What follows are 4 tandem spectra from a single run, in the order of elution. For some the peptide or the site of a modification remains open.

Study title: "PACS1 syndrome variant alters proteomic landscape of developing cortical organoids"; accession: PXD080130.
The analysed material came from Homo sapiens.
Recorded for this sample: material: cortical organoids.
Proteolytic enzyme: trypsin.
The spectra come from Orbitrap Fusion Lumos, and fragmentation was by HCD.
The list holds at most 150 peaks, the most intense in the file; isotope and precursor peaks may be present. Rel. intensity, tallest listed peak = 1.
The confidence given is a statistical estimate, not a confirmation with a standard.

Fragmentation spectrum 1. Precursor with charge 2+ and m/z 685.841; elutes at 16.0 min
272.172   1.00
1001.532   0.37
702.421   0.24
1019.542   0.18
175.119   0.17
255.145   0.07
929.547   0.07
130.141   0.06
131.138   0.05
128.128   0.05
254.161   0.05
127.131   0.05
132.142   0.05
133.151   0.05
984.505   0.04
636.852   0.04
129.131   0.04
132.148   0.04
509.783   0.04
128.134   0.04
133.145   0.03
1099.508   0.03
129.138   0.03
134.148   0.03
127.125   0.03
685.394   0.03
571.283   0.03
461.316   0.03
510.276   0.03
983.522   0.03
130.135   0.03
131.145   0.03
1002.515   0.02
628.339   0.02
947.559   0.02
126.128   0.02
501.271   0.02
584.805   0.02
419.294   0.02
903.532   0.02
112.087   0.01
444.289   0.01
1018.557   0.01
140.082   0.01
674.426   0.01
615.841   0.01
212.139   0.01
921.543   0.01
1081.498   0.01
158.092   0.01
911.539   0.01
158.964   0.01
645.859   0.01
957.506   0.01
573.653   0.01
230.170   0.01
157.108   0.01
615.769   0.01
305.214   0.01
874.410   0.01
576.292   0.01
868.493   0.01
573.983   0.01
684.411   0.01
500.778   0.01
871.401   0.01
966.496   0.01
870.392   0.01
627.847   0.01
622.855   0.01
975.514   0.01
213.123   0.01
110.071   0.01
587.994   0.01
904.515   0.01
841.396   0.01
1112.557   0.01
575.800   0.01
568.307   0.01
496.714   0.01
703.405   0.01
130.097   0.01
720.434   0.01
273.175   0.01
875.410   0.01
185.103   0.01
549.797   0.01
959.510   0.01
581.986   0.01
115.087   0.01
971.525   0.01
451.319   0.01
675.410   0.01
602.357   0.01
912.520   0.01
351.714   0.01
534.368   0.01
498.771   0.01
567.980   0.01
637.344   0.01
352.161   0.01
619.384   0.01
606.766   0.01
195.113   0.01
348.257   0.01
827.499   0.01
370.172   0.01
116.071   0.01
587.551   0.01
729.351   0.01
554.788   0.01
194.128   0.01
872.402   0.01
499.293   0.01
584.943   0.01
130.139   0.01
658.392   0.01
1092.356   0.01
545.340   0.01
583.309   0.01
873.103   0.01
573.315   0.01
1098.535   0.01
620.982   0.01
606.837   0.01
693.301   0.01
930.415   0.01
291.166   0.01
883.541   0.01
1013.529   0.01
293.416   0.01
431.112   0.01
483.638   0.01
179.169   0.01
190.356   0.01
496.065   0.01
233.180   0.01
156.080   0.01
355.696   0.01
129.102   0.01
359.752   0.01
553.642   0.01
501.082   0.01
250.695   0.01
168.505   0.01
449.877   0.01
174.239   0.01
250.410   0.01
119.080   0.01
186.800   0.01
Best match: (tmtpro)-RTGT(ph)PSDPR
Match probability: 75%
Close rivals: (tmtpro)-RT(ph)GTPSDPR, probability 25%
Organism: Homo sapiens
Assigned peaks (first sequence): 175.119 [y1] | 272.172 [y2] | 571.283 [y5] | 461.316 [b1] | 619.384 [b3] | 1099.508 [b7] | 157.108 [y1-H2O] | 158.092 [y1-NH3] | 254.161 [y2-H2O] | 255.145 [y2-NH3] | 370.172 [y3-NH3] | 545.340 [b2-NH3] | 602.357 [b3-NH3] | 702.421 [b4-H3PO4] | 351.714 [b4-H3PO4^2] | 1001.532 [b7-H3PO4] | 1081.498 [b7-H2O] | 501.271 [b7-H3PO4^2] | 549.797 [b8-H3PO4^2] | 534.368 [a2] | 636.852 [prec-H3PO4^2] | 112.087 [imm(R-NH3)] | 305.214 [cleaved tag] | 126.128 [tag reporter] | 127.125 [tag reporter] | 127.131 [tag reporter] | 128.128 [tag reporter] | 128.134 [tag reporter] | 129.131 [tag reporter] | 129.138 [tag reporter] | 130.135 [tag reporter] | 130.139 [tag reporter] | 130.141 [tag reporter] | 131.138 [tag reporter] | 131.145 [tag reporter] | 132.142 [tag reporter] | 132.148 [tag reporter] | 133.145 [tag reporter] | 133.151 [tag reporter] | 134.148 [tag reporter] | 273.175 [y2+i]

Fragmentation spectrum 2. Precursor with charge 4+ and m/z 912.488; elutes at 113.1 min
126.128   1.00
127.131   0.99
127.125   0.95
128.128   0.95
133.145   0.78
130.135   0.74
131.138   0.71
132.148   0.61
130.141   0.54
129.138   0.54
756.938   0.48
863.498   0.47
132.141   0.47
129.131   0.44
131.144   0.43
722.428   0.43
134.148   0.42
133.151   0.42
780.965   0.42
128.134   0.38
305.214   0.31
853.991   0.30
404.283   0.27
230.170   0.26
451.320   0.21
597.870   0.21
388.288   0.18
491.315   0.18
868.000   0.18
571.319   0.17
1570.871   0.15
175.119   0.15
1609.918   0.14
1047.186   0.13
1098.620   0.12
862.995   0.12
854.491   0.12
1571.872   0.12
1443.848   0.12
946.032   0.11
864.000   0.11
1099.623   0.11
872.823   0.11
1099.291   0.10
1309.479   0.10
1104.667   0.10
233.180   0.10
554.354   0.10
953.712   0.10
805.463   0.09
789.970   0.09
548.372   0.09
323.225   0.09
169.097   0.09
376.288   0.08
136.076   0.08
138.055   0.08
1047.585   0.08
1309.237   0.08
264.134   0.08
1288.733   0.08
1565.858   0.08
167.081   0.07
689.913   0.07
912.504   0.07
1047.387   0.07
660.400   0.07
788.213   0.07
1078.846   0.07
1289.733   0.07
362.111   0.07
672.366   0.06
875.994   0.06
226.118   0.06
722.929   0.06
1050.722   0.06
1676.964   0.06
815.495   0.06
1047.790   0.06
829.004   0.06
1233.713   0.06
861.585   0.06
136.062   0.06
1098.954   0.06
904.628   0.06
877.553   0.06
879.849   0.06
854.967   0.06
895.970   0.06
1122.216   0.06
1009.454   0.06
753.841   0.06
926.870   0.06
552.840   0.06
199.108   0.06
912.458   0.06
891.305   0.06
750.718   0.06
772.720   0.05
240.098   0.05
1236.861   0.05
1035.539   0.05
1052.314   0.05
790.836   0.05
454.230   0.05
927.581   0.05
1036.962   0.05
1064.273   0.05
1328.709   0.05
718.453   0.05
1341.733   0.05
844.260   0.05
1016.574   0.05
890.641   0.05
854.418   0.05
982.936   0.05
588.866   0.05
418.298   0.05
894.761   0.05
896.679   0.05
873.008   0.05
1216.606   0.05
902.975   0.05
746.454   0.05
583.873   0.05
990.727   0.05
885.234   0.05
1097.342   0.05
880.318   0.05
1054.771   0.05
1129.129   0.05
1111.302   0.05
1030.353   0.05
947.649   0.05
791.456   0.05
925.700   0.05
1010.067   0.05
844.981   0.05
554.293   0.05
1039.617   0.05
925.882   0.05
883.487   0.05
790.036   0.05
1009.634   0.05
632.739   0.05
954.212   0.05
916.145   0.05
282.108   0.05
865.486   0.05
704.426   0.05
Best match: (tmtpro)-VSPSK(tmtpro)SPSLS(ph)PSPPS(ph)PLEK(tmtpro)TPLGER
Match probability: 85%
Close rivals: (tmtpro)-VSPSK(tmtpro)SPSLSPS(ph)PPS(ph)PLEK(tmtpro)TPLGER, probability 10%
Elemental formula: C137[13C]21H265N33[15N]6O53P2
Organism: Homo sapiens
Residues whose order the peaks leave open: P3-K5, P7-S8, S10-S12, P13-S15, P16-L17, P21-E24
Assigned peaks (first sequence): 175.119 [y1] | 571.319 [y5] | 672.366 [y6] | 1104.667 [y7] | 552.840 [y7^2] | 1233.713 [y8] | 1443.848 [y10] | 722.428 [y10^2] | 902.975 [y13^2] | 404.283 [b1] | 491.315 [b2] | 554.354 [b5^2] | 597.870 [b6^2] | 689.913 [b8^2] | 746.454 [b9^2] | 554.293 [y5-NH3] | 756.938 [y11-H3PO4^2] | 1609.918 [y12-H3PO4] | 805.463 [y12-H3PO4^2] | 853.991 [y13-H3PO4^2] | 946.032 [y15-H3PO4^2] | 588.866 [b6-H2O^2] | 780.965 [b10-H3PO4^2] | 873.008 [b12-H3PO4^2] | 376.288 [a1] | 362.111 [int PPS(ph)] | 704.426 [int SPSK(tmtpro)] | 305.214 [cleaved tag] | 126.128 [tag reporter] | 127.125 [tag reporter] | 127.131 [tag reporter] | 128.128 [tag reporter] | 128.134 [tag reporter] | 129.131 [tag reporter] | 129.138 [tag reporter] | 130.135 [tag reporter] | 130.141 [tag reporter] | 131.138 [tag reporter] | 131.144 [tag reporter] | 132.141 [tag reporter] | 132.148 [tag reporter] | 133.145 [tag reporter] | 133.151 [tag reporter] | 134.148 [tag reporter] | 722.929 [y10^2+i] | 854.491 [y13-H3PO4^2+i]

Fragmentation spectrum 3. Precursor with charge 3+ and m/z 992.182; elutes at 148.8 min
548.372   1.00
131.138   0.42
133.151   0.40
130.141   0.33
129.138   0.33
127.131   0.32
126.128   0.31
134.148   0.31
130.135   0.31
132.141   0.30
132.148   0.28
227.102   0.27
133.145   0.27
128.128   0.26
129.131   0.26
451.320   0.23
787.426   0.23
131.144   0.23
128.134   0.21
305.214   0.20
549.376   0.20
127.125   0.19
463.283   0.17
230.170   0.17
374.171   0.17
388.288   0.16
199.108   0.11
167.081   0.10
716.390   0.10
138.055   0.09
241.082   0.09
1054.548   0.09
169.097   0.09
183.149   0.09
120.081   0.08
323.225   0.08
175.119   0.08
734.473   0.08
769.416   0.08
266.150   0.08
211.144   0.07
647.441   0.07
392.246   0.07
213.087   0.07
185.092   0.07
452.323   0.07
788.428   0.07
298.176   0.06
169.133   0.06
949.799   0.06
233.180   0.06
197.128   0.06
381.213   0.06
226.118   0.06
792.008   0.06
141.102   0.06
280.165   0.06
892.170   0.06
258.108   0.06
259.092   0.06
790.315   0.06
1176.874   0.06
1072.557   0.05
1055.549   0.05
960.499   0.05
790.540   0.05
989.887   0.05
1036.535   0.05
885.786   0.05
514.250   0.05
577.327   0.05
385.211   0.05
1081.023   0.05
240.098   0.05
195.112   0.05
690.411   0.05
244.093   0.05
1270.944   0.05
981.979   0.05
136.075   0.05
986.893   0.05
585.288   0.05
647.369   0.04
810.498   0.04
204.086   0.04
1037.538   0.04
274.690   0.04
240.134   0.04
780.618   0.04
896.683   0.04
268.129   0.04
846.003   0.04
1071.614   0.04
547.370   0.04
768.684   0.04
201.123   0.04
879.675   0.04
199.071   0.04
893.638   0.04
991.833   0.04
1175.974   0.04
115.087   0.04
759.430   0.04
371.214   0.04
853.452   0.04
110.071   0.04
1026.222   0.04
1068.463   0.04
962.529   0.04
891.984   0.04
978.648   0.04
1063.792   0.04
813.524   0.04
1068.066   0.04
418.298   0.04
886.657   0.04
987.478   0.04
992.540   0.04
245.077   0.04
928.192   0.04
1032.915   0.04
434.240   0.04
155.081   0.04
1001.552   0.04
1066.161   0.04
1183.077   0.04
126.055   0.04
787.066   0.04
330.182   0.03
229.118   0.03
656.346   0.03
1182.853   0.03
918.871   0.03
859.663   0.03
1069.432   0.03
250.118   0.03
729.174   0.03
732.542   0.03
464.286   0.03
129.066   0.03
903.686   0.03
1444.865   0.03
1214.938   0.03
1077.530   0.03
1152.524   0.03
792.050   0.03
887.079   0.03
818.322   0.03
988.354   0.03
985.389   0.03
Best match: (tmtpro)-SAPSS(ph)APSTPLSTDAPEFLSVPK(tmtpro)
Match probability: 40%
Close rivals: (tmtpro)-SAPSSAPST(ph)PLSTDAPEFLSVPK(tmtpro), probability 30%; (tmtpro)-SAPSSAPS(ph)TPLSTDAPEFLSVPK(tmtpro), probability 10%
Organism: Homo sapiens
Assigned peaks (first sequence): 451.320 [y1] | 548.372 [y2] | 274.690 [y2^2] | 647.441 [y3] | 734.473 [y4] | 392.246 [b1] | 463.283 [b2] | 647.369 [b4] | 716.390 [b5-H3PO4] | 787.426 [b6-H3PO4] | 1072.557 [b9-H3PO4] | 1152.524 [b9-H2O] | 280.165 [int PLS-H2O] | 298.176 [int PLS] | 374.171 [int PEF] | 514.250 [int PLSTD] | 585.288 [int PLSTDA] | 120.081 [imm(F)] | 305.214 [cleaved tag] | 126.128 [tag reporter] | 127.125 [tag reporter] | 127.131 [tag reporter] | 128.128 [tag reporter] | 128.134 [tag reporter] | 129.131 [tag reporter] | 129.138 [tag reporter] | 130.135 [tag reporter] | 130.141 [tag reporter] | 131.138 [tag reporter] | 131.144 [tag reporter] | 132.141 [tag reporter] | 132.148 [tag reporter] | 133.145 [tag reporter] | 133.151 [tag reporter] | 134.148 [tag reporter] | 452.323 [y1+i] | 464.286 [b2+i] | 549.376 [y2+i] | 788.428 [b6-H3PO4+i]

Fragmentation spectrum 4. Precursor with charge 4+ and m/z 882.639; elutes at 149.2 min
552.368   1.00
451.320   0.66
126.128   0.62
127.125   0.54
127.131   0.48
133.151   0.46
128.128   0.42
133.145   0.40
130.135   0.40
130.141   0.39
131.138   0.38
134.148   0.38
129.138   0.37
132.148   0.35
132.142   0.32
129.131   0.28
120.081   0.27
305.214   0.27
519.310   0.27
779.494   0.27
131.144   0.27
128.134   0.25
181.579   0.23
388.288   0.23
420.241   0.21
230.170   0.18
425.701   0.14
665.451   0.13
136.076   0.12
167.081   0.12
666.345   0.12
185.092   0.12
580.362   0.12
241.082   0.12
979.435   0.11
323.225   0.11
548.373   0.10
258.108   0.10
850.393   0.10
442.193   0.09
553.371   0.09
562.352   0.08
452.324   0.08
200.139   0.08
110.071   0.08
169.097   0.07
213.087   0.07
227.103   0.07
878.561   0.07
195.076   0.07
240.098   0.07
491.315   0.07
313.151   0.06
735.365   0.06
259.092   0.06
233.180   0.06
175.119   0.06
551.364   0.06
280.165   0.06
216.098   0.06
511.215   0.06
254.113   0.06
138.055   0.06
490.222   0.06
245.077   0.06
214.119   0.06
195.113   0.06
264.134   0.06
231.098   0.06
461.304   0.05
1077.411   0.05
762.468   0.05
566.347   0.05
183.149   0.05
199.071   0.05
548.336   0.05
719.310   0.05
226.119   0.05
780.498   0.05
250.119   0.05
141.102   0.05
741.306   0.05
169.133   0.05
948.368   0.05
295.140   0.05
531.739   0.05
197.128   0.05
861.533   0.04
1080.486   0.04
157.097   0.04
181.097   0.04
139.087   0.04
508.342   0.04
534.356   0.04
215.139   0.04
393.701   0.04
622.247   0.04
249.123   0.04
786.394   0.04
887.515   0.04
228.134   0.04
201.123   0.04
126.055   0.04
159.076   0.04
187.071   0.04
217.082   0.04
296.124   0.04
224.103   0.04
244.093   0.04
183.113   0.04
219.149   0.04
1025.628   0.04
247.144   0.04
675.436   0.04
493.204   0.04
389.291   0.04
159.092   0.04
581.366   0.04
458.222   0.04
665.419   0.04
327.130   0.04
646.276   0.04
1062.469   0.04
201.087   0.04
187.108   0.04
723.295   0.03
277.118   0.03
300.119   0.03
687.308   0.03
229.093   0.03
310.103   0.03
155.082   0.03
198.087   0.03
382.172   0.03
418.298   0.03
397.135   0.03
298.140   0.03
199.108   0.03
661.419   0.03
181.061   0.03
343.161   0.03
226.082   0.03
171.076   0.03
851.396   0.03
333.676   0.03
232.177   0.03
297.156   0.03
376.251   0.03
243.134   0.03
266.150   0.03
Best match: (tmtpro)-DVM(ox)S(ph)DETNNEETES(ph)PSQEFVNITK(tmtpro)
Match probability: 75%
Close rivals: (tmtpro)-DVM(ox)S(ph)DETNNEET(ph)ESPSQEFVNITK(tmtpro), probability 10%; (tmtpro)-DVM(ox)S(ph)DETNNEETESPS(ph)QEFVNITK(tmtpro), probability 10%
Organism: Homo sapiens
Assigned peaks (first sequence): 451.320 [y1] | 552.368 [y2] | 665.451 [y3] | 779.494 [y4] | 878.561 [y5] | 1025.628 [y6] | 420.241 [b1] | 519.310 [b2] | 666.345 [b3] | 948.368 [b5] | 1077.411 [b6] | 534.356 [y2-H2O] | 762.468 [y4-NH3] | 861.533 [y5-NH3] | 735.365 [b4-H3PO4] | 850.393 [b5-H3PO4] | 979.435 [b6-H3PO4] | 1080.486 [b7-H3PO4] | 491.315 [a2] | 157.097 [int PS-CO] | 167.081 [int PS-H2O] | 185.092 [int PS] | 197.128 [int IT-H2O] | 198.087 [int TN-H2O] | 200.139 [int NI-CO] | 213.087 [int ET-H2O] | 214.119 [int VN] | 215.139 [int IT] | 216.098 [int TN] | 217.082 [int DE-CO] | 219.149 [int FV-CO] | 226.082 [int NE-H2O] | 228.134 [int NI] | 229.093 [int NN] | 231.098 [int ET] | 240.098 [int QE-H2O] | 241.082 [int EE-H2O] | 244.093 [int NE] | 245.077 [int DE] | 247.144 [int FV] | 249.123 [int EF-CO] | 258.108 [int QE] | 259.092 [int EE] | 277.118 [int EF] | 295.140 [int PSQ-H2O] | 313.151 [int PSQ] | 442.193 [int PSQE] | 120.081 [imm(F)] | 305.214 [cleaved tag] | 126.128 [tag reporter] | 127.125 [tag reporter] | 127.131 [tag reporter] | 128.128 [tag reporter] | 128.134 [tag reporter] | 129.131 [tag reporter] | 129.138 [tag reporter] | 130.135 [tag reporter] | 130.141 [tag reporter] | 131.138 [tag reporter] | 131.144 [tag reporter] | 132.142 [tag reporter] | 132.148 [tag reporter] | 133.145 [tag reporter] | 133.151 [tag reporter] | 134.148 [tag reporter] | 452.324 [y1+i] | 553.371 [y2+i] | 780.498 [y4+i] | 851.396 [b5-H3PO4+i]